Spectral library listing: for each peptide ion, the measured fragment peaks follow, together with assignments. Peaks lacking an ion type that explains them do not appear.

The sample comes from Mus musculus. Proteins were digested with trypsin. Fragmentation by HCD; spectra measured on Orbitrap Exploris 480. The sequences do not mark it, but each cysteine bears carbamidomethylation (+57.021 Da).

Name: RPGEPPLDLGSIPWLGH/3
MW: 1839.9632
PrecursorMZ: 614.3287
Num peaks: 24
110.071 152 Imm-H
156.077 141 y(1)
159.092 233 Imm-W
213.098 189 y(2)
269.143 55 b(5)^2+
305.159 93 y(5)^2+
317.668 44 b(6)^2+
326.181 176 y(3)
397.224 91 internal IPW
423.224 102 internal PPLD
431.720 50 b(8)^2+
440.226 239 b(4)
454.244 67 internal PWLG
488.270 64 b(9)^2+
512.262 72 y(4)
516.775 65 b(10)^2+
520.249 54 b(5)-NH3
537.278 999 b(5)
609.314 456 y(5)
747.418 54 b(7)
862.441 438 b(8)
866.456 63 y(8)
1101.573 149 b(11)-H2O
1119.586 71 b(11)
Estimated probability: 99%

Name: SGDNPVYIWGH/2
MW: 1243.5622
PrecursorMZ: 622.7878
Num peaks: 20
110.071 462 Imm-H
117.066 54 a(2)
136.076 999 Imm-Y
145.061 147 b(2)
156.077 418 y(1)
159.092 58 Imm-W
213.099 348 y(2)
260.087 177 b(3)
357.102 73 b(4)-NH3
360.194 185 internal PVY
374.129 95 b(4)
399.172 407 y(3)
436.225 116 y(7)^2+
454.157 121 b(5)-NH3
512.261 174 y(4)
553.229 58 b(6)-NH3
675.324 299 y(5)
716.377 46 internal PVYIWG
774.397 96 y(6)
871.444 186 y(7)
Estimated probability: 99%